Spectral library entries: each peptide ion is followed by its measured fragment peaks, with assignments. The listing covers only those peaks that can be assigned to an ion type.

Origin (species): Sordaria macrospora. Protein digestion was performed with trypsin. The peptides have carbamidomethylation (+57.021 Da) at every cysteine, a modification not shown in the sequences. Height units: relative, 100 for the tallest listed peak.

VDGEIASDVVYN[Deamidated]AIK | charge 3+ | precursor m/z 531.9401
> (129.10,14.7) [y1-18]
> (130.09,9.2) [y1-17]
> (136.08,27.5) [immonium Y]
> (141.07,6.5) [int AS-18]
> (147.11,22.2) [y1]
> (157.13,3.6) [int IA-28]
> (159.08,22.0) [int AS]
> (171.15,7.1) [int VV-28]
> (173.06,3.8) [int DG]
> (185.13,4.7) [int IA]
> (187.07,27.0) [int GE]
> (187.11,14.6) [a2]
> (199.14,4.4) [int VV]
> (203.07,5.2) [int SD]
> (215.10,11.3) [b2]
> (235.14,6.9) [int VY-28]
> (256.09,4.3) [int ASD-18]
> (260.20,20.1) [y2]
> (263.14,3.7) [int VY]
> (272.12,4.3) [b3]
> (274.10,5.6) [int ASD]
> (279.10,4.2) [int YN[Deamidated]]
> (300.15,17.0) [int GEI]
> (302.10,22.5) [int DGE]
> (331.23,27.0) [y3]
> (350.13,11.9) [int YN[Deamidated]A]
> (371.19,3.6) [int GEIA]
> (383.15,5.9) [b4-18]
> (387.19,7.0) [int IASD]
> (401.16,21.4) [b4]
> (415.18,17.0) [int DGEI]
> (446.26,45.2) [y4]
> (463.22,7.2) [int YN[Deamidated]AI]
> (514.25,16.7) [b5]
> (585.29,9.9) [b6]
> (609.32,100.0) [y5]
> (654.31,3.7) [b7-18]
> (708.39,72.3) [y6]
> (769.33,11.5) [b8-18]
> (787.35,28.8) [b8]
> (807.47,9.8) [y7]
> (886.41,5.0) [b9]
> (922.48,6.0) [y8]
> (1009.52,8.6) [y9]
> (1080.56,4.7) [y10]
ID confidence: secure, 99%

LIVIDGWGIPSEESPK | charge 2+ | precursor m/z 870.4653
> (129.10,1.6) [y1-18]
> (159.09,4.0) [immonium W]
> (185.16,8.8) [int IV-28]
> (199.18,30.9) [a2]
> (213.16,5.8) [int IV]
> (226.15,1.7) [y2-18]
> (227.18,55.8) [b2]
> (244.17,4.7) [y2]
> (286.14,1.9) [int IDG]
> (314.13,1.4) [int PSE]
> (326.24,27.9) [b3]
> (328.19,6.4) [int VID]
> (331.20,8.7) [y3]
> (359.13,1.8) [int DGW]
> (385.21,1.9) [int VIDG]
> (441.27,1.5) [int IVID]
> (442.23,1.5) [y4-18]
> (443.18,4.8) [int PSEE]
> (460.24,5.1) [y4]
> (472.22,2.2) [int IDGW]
> (530.21,6.4) [int PSEES]
> (554.35,1.6) [b5]
> (676.31,2.4) [y6]
> (755.36,5.6) [y7-18]
> (773.37,100.0) [y7]
> (854.47,5.7) [b8]
> (886.45,8.2) [y8]
> (943.47,50.9) [y9]
> (1129.55,16.1) [y10]
> (1186.58,40.0) [y11]
> (1301.60,34.9) [y12]
> (1396.68,1.7) [y13-18]
> (1414.69,19.2) [y13]
> (1513.74,10.1) [y14]
ID confidence: secure, 99%